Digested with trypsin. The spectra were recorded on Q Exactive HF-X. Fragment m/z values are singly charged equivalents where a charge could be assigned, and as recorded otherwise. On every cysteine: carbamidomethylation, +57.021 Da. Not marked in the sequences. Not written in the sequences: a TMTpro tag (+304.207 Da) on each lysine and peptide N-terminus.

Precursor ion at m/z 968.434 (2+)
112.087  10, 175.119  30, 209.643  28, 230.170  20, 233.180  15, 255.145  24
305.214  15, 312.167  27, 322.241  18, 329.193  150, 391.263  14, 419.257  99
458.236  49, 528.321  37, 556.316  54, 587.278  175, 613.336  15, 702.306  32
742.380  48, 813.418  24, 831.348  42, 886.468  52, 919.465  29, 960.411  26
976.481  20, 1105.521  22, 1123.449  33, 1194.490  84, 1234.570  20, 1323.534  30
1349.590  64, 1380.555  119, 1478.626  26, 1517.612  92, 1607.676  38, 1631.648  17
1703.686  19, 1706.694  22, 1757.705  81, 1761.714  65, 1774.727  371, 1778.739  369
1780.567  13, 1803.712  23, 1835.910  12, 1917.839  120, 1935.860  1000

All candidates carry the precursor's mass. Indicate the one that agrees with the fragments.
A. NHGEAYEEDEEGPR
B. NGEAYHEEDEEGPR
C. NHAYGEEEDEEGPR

Answer: A
The number of matched b and y ions is 22 for A, 14 for B and 16 for C.

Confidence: 99%
Explained peaks: prec at 1935.860, y5 at 587.278, y3 at 329.193, y12 at 1380.555, b1 at 419.257, y13 at 1517.612, y10 at 1194.490, b9 at 1349.590, b2 at 556.316, y4 at 458.236, b4 at 742.380, y7 at 831.348, b11 at 1607.676, a2 at 528.321, y9 at 1123.449, y6 at 702.306, y11 at 1323.534, y1 at 175.119, y3-NH3 at 312.167, b10 at 1478.626, b5 at 813.418, y2-NH3 at 255.145, b7 at 1105.521, b8 at 1234.570, b6 at 976.481, b3 at 613.336, intact tag at 305.214, a1 at 391.263, imm. R-NH3 at 112.087